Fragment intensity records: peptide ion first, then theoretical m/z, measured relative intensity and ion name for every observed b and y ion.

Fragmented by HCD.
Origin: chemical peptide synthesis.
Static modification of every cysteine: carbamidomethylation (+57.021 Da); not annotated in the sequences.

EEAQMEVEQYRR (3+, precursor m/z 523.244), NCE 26
175.119 10 y1
259.092 50 b2
311.675 20 y4^2
376.196 60 y5^2
425.730 190 y6^2
490.251 440 y7^2
555.772 999 y8^2
619.801 330 y9^2
655.320 589 y10^2
719.841 50 y11^2

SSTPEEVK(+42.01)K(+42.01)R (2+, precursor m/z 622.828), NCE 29
175.071 20 b2
175.119 40 y1
276.119 10 b3
345.224 40 y2
485.272 999 y7^2
515.330 120 y3
535.796 160 y8^2
614.398 110 y4
743.441 200 y5
872.484 120 y6
969.536 450 y7
1070.584 20 y8

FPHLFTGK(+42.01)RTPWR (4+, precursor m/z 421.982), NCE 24
175.119 10 y1
382.187 80 b3
397.552 20 y9^3
443.256 30 y6^2
458.251 20 y3
471.767 310 y7^2
480.933 210 y11^3
495.271 60 b4
513.284 999 y12^3
522.291 440 y8^2
595.825 240 y9^2
642.340 20 b5
652.367 360 y10^2
720.897 70 y11^2

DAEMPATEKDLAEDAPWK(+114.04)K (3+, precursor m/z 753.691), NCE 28
147.113 40 y1
187.071 360 b2
316.114 999 b3
336.695 90 y4^2
372.214 20 y5^2
389.251 70 y2
447.154 90 b4
575.330 50 y3
601.274 20 b11^2
636.792 20 b12^2
672.383 390 y4
707.870 10 y11^2
743.420 170 y5
772.391 20 y12^2
822.915 60 y13^2
858.447 190 y6
906.960 819 y15^2
972.480 110 y16^2
987.489 100 y7
1037.001 40 y17^2
1058.526 90 y8
1088.456 30 b10
1171.611 30 y9
1201.541 30 b11
1272.578 20 b12
1286.638 40 y10
1414.733 20 y11